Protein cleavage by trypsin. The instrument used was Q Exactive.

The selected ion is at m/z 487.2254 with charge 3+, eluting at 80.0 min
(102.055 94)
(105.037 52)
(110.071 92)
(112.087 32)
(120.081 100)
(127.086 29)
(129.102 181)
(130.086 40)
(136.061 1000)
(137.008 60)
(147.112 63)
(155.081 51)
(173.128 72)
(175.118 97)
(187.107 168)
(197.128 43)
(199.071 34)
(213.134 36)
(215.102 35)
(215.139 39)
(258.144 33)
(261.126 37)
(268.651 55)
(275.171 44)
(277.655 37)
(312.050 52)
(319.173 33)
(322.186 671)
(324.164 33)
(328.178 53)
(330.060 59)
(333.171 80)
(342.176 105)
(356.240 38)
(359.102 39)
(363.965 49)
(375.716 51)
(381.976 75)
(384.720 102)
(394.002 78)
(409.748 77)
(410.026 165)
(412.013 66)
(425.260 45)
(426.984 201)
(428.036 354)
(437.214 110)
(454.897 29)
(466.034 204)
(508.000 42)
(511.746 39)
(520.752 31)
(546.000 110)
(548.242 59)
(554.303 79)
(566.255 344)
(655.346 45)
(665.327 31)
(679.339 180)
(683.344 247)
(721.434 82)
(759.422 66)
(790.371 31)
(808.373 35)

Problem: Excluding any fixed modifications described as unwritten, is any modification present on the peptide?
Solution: Yes, it is modified: phosphorylation on S4.

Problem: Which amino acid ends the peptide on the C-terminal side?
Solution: Arginine, written R.

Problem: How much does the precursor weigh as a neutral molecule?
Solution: Taking the proton mass 1.00728 off the m/z and then multiplying by 3 gives 1458.654 Da.

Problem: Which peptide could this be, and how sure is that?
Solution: RKAS[+79.9663]EEIEDFR
Confidence: 0.99
Lower-ranked matches: none

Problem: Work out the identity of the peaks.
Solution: {"y1": 175.12, "y2": 322.19, "y3": 437.21, "y4": 566.26, "y5": 679.34, "b3": 356.24, "y4-18": 548.24, "y6-18": 790.37, "b4-98": 425.26, "b4-98^2": 213.13, "b5-98": 554.30, "b5-98^2": 277.66, "b6-98": 683.34, "b6-98^2": 342.18, "b9-98^2": 520.75, "imm. E": 102.06, "imm. R-17": 112.09, "imm. F": 120.08}

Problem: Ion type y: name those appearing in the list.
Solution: y1, y2, y3, y4 and y5.

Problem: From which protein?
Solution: Intraflagellar transport 43 (IFT43, H9FPF8, Macaca mulatta), residues 75 to 85.